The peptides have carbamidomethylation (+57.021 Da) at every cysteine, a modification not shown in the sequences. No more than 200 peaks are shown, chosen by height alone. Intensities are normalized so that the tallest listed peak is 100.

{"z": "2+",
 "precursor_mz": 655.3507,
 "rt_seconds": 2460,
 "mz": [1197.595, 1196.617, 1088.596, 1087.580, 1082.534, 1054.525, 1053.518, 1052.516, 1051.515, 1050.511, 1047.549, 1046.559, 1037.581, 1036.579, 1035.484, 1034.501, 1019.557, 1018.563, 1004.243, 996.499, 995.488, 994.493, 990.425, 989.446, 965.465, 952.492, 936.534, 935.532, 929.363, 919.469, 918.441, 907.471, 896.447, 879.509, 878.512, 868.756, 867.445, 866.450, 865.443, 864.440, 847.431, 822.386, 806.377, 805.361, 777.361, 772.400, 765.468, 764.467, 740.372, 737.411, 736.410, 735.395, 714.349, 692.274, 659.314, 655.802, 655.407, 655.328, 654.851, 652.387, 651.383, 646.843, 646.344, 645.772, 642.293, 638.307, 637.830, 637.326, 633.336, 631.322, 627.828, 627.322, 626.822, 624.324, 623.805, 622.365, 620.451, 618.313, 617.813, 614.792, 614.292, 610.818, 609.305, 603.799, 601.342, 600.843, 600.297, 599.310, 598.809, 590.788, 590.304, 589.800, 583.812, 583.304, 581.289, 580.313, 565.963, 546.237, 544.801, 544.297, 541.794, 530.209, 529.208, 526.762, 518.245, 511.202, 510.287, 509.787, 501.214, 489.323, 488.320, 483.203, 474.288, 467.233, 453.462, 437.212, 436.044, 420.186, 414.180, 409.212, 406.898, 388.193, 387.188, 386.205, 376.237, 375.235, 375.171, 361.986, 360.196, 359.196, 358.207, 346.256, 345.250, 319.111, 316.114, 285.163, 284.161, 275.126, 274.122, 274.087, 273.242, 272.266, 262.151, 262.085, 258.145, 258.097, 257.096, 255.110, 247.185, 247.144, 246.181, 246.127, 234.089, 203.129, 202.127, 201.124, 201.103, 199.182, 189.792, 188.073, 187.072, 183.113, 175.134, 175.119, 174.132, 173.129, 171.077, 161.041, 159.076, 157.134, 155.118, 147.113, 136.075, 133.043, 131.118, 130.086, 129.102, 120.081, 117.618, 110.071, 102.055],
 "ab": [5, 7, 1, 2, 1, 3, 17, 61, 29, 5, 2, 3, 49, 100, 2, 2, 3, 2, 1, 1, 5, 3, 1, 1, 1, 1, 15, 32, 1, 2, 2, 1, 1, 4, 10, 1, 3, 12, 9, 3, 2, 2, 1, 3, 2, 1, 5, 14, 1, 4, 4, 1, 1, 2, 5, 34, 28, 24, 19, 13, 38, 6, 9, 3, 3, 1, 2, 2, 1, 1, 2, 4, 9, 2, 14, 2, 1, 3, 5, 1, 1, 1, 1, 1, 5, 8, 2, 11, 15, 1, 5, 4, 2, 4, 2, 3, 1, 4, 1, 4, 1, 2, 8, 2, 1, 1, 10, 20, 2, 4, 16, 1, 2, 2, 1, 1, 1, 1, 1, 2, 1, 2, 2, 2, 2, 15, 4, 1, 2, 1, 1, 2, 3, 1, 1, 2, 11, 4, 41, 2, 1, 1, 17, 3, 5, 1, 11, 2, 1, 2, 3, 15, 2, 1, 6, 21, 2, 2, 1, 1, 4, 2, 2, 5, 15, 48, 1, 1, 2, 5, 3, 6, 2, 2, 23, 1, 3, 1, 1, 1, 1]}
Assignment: LCTGNLYLLSR (high)
Chemical formula: C57H96N16O17S; Error: +0.6 ppm; Matched intensity: 55%; Bond coverage: 10 of 10; Measured neutral mass: 1308.687 Da
Peaks accounted for: 133.04 = Imm-C(cam), 136.08 = Imm-Y, 159.08 = internal-TG, 173.13 = internal-LS-CO, 174.13 = internal-LS-CO M+1, 175.12 = y1+, 175.13 = internal-LS-CO M+2, 183.11 = internal-LS-H2O, 201.12 = internal-LS, 202.13 = internal-LS M+1, 203.13 = internal-LS M+2, 234.09 = internal-CT-CO, 246.13 = a2+, 262.09 = internal-CT, 262.15 = y2+, 274.12 = b2+, 275.13 = b2+ M+1, 358.21 = y3-NH3+, 375.17 = b3+, 375.24 = y3+, 376.24 = y3+ M+1, 386.21 = internal-TGNL, 414.18 = b4-H2O+, 488.32 = y4+, 489.32 = y4+ M+1, 509.79 = y9-H2O++, 510.29 = y9-H2O++ M+1, 529.21 = b5-NH3+, 530.21 = b5-NH3+ M+1, 546.24 = b5+, 589.80 = y10-H2O++, 590.30 = y10-H2O++ M+1, 598.81 = y10++, 599.31 = y10++ M+1, 631.32 = a6+, 642.29 = b6-NH3+, 646.34 = parent-H2O++, 646.84 = parent-H2O++ M+1, 651.38 = y5+, 652.39 = y5+ M+1, 659.31 = b6+, 764.47 = y6+, 765.47 = y6+ M+1, 805.36 = b7-NH3+, 822.39 = b7+, 878.51 = y7+, 879.51 = y7+ M+1, 918.44 = b8-NH3+, 935.53 = y8+, 936.53 = y8+ M+1, 1018.56 = y9-H2O+, 1019.56 = y9-NH3+, 1036.58 = y9+, 1037.58 = y9+ M+1, 1196.62 = y10+

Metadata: Conditions of this sample: run type: standard. Fragmentation was done with HCD. These are synthetic peptides, not a digest.